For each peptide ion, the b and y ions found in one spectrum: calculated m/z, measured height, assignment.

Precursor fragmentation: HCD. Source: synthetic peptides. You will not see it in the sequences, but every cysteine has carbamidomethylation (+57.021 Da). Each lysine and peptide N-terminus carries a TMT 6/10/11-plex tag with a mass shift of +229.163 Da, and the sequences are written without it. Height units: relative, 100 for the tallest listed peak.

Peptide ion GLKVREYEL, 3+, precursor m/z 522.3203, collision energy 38
peak 132.10 / 59 "y1",
peak 261.14 / 3 "y2",
peak 287.19 / 12 "b1",
peak 379.27 / 100 "b3^2",
peak 400.28 / 9 "b2",
peak 424.21 / 6 "y3",
peak 428.80 / 84 "b4^2",
peak 506.86 / 12 "b5^2",
peak 571.38 / 3 "b6^2",
peak 583.34 / 12 "y7^2",
peak 639.88 / 31 "y8^2",
peak 652.91 / 9 "b7^2",
peak 717.43 / 12 "b8^2",
peak 808.42 / 6 "y6"

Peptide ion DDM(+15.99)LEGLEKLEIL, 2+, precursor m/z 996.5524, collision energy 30
peak 132.10 / 1 "y1",
peak 245.19 / 1 "y2",
peak 345.20 / 28 "b1",
peak 460.22 / 68 "b2",
peak 607.26 / 7 "b3",
peak 720.34 / 7 "b4",
peak 753.40 / 27 "b9^2",
peak 809.94 / 30 "b10^2",
peak 844.57 / 18 "y5",
peak 849.39 / 18 "b5",
peak 874.46 / 100 "b11^2",
peak 906.41 / 3 "b6",
peak 931.01 / 80 "b12^2",
peak 973.61 / 10 "y6",
peak 1019.49 / 5 "b7",
peak 1086.70 / 3 "y7",
peak 1143.72 / 21 "y8",
peak 1148.53 / 7 "b8",
peak 1272.76 / 8 "y9",
peak 1385.85 / 3 "y10",
peak 1532.88 / 5 "y11",
peak 1647.91 / 2 "y12"

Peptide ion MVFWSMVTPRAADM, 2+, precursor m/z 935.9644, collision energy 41
peak 361.21 / 100 "b1",
peak 460.28 / 60 "b2",
peak 607.35 / 34 "b3",
peak 660.31 / 16 "y6",
peak 793.43 / 10 "b4",
peak 860.43 / 7 "y8",
peak 861.44 / 6 "b13^2",
peak 880.46 / 27 "b5",
peak 1011.50 / 11 "b6",
peak 1078.50 / 10 "y10",
peak 1110.57 / 5 "b7",
peak 1264.58 / 4 "y11",
peak 1411.65 / 4 "y12"

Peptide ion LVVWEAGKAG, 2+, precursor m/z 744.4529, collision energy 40
peak 343.25 / 100 "b1",
peak 442.32 / 94 "b2",
peak 504.33 / 10 "y3",
peak 541.39 / 57 "b3",
peak 561.36 / 25 "y4",
peak 632.39 / 34 "y5",
peak 671.42 / 5 "b8^2",
peak 706.94 / 1 "b9^2",
peak 727.47 / 15 "b4",
peak 761.44 / 22 "y6",
peak 856.51 / 20 "b5",
peak 927.55 / 8 "b6",
peak 947.51 / 28 "y7",
peak 984.57 / 4 "b7",
peak 1046.58 / 18 "y8",
peak 1145.65 / 10 "y9"

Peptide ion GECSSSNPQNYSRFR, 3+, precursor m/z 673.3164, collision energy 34
peak 175.12 / 100 "y1",
peak 239.65 / 4 "y3^2",
peak 283.16 / 4 "y4^2",
peak 287.19 / 14 "b1",
peak 322.19 / 17 "y2",
peak 364.70 / 4 "y5^2",
peak 416.23 / 43 "b2",
peak 421.72 / 10 "y6^2",
peak 485.75 / 4 "y7^2",
peak 534.27 / 42 "y8^2",
peak 576.26 / 37 "b3",
peak 591.29 / 7 "y9^2",
peak 663.30 / 41 "b4",
peak 728.38 / 10 "y5",
peak 750.33 / 42 "b5",
peak 801.86 / 17 "y13^2",
peak 837.36 / 40 "b6",
peak 842.43 / 18 "y6",
peak 848.88 / 8 "b13^2",
peak 922.42 / 20 "b14^2",
peak 951.40 / 80 "b7",
peak 970.49 / 6 "y7",
peak 1067.54 / 19 "y8"

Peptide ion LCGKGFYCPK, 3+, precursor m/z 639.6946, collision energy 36
peak 237.17 / 4 "y2^2",
peak 343.25 / 31 "b1",
peak 376.28 / 24 "y1",
peak 459.29 / 12 "b4^2",
peak 473.33 / 100 "y2",
peak 487.80 / 11 "b5^2",
peak 503.28 / 10 "b2",
peak 560.31 / 6 "b3",
peak 561.33 / 32 "b6^2",
peak 633.36 / 30 "y3",
peak 642.86 / 24 "b7^2",
peak 679.39 / 5 "y7^2",
peak 707.90 / 18 "y8^2",
peak 722.88 / 38 "b8^2",
peak 787.91 / 57 "y9^2",
peak 796.42 / 24 "y4",
peak 917.56 / 8 "b4",
peak 943.49 / 9 "y5",
peak 1000.51 / 22 "y6",
peak 1121.65 / 9 "b6",
peak 1284.72 / 6 "b7",
peak 1444.75 / 8 "b8"